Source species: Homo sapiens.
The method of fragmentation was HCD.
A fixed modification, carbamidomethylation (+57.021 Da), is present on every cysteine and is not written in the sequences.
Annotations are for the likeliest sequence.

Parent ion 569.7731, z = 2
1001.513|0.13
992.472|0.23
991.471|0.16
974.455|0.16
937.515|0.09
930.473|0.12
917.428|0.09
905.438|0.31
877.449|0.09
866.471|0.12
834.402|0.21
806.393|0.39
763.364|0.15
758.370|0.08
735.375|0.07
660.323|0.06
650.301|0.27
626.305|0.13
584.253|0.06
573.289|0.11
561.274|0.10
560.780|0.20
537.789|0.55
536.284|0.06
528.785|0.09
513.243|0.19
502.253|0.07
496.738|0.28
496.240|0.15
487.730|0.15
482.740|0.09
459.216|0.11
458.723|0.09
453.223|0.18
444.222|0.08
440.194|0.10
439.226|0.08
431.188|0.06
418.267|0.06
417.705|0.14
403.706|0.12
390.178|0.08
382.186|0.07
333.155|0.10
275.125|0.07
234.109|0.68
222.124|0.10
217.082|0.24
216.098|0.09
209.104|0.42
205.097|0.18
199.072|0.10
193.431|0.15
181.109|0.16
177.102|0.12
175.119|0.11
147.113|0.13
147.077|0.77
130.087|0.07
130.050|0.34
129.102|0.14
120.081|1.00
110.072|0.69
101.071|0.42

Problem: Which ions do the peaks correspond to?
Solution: 147.077 (y1+ +Q); 234.109 (y2+ +S); 513.243 (y5+ +HAA); 650.301 (y6+ +H); 806.393 (y8+ +GV); 991.471 (y10+ +GQ); 496.240 (y10++); 205.097 (b2+ +FG); 333.155 (b3+ +Q); 390.178 (b4+ +G); 626.305 (b6+ +VH); 763.364 (b7+ +H); 382.186 (b7++); 834.402 (b8+ +A); 417.705 (b8++); 905.438 (b9+ +A); 453.223 (b9++); 992.472 (b10+ +S); 496.738 (b10++); 130.050 (y1-NH3+); 216.098 (y2-H2O+); 217.082 (y2-NH3+); 917.428 (y9-NH3+); 458.723 (y9-H2O++); 459.216 (y9-NH3++); 444.222 (b9-H2O++); 974.455 (b10-H2O+); 487.730 (b10-H2O++); 177.102 (a2+); 877.449 (a9+); 181.109 (internal HA-CO); 209.104 (internal HA); 275.125 (internal HH); 101.071 (immonium Q); 110.072 (immonium H); 120.081 (immonium F)

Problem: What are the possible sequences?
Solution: {"FGQGVHHAASQ": 0.99}

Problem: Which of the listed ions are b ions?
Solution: b2, b3, b4, b6, b7, b8, b9 and b10.

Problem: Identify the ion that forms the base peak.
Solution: It is immonium F at m/z 120.081: the immonium ion of phenylalanine.

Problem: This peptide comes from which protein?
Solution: Suprabasin (SBSN, Q6UWP8), residues 350 to 360.